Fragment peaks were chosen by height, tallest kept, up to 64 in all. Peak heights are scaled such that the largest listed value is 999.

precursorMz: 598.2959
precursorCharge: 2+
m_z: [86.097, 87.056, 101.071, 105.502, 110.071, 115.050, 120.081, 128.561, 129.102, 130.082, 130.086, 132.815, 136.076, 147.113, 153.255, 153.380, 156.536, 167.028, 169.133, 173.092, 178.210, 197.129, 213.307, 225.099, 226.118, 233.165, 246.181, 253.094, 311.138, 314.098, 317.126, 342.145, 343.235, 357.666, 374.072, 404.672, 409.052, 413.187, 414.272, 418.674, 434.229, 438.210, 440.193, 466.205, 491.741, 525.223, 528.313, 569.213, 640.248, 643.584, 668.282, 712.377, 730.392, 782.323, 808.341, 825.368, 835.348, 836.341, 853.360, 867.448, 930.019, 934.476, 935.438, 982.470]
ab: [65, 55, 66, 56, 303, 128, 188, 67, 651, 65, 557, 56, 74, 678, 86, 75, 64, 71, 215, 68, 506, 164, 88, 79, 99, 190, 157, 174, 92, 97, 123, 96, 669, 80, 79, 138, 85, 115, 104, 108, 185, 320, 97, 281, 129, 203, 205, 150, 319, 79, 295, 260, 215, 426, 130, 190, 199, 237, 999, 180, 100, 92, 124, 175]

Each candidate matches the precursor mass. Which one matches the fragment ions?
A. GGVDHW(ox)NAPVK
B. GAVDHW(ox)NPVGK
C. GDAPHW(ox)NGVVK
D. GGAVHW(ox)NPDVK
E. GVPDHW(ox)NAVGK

Result: A, GGVDHW(ox)NAPVK. Matched b and y fragment ions: 15 for A, 2 for B, 3 for C, 4 for D and 2 for E.

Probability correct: 0.99
Assignments:
m/z 147.11: y1
m/z 246.18: y2
m/z 343.24: y3
m/z 414.27: y4
m/z 528.31: y5
m/z 730.39: y6
m/z 867.45: y7
m/z 434.23: y7++
m/z 982.47: y8
m/z 491.74: y8++
m/z 115.05: b2
m/z 466.21: b5
m/z 668.28: b6
m/z 782.32: b7
m/z 853.36: b8
m/z 129.10: y1-H2O
m/z 130.09: y1-NH3
m/z 311.14: b4-H2O
m/z 835.35: b8-H2O
m/z 836.34: b8-NH3
m/z 418.67: b8-NH3++
m/z 87.06: a2
m/z 438.21: a5
m/z 825.37: a8
m/z 169.13: internal-PV-CO
m/z 197.13: internal-PV
m/z 225.10: internal-DH-CO
m/z 253.09: internal-DH
m/z 317.13: internal-W(ox)N
m/z 525.22: internal-HW(ox)NA
m/z 569.21: internal-DHW(ox)N
m/z 110.07: imm H